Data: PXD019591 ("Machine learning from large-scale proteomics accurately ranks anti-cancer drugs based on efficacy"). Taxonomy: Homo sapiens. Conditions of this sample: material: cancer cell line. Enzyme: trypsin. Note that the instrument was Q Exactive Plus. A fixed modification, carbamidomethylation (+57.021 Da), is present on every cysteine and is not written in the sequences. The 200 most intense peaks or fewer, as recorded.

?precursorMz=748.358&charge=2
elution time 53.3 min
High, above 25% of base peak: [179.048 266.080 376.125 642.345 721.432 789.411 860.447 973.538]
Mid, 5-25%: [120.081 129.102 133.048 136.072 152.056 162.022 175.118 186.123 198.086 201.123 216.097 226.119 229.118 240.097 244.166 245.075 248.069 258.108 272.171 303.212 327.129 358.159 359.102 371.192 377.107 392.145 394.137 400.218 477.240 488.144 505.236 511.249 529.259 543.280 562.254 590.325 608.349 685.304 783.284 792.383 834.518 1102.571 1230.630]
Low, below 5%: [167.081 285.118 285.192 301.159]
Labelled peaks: y1 179.048, y2 266.080, y3 394.137, b3 285.192, b4 400.218, b5 529.259, b6 642.345, b7 789.411, b8 860.447, b9 973.538, b10 1102.571, b11 1230.630, y2-H2O 248.069, y3-H2O 376.125, y3-NH3 377.107, b5-H2O 511.249, b10-NH3++ 543.280, a2 129.102, int GK 186.123, int QS-H2O 198.086, int QS 216.097, int EQ-H2O 240.097, int DE 245.075, int EQ 258.108, int DEL 358.159, int LEQ 371.192, imm F 120.081
Rank 1: VGKDELFALEQSC
Match probability: 99%
Close rivals: none
PTMs: only the fixed ones | Molecular formula: C64H102N16O23S | Theoretical neutral mass: 1494.7024 Da | Intensity explained: 67% | From protein: Fascin (FSCN1, Q16658) | Protein positions: 248-260 | Protein's organism: Homo sapiens | Specificity: one end was not made by the enzyme | Order not shown by the fragments: V1-K3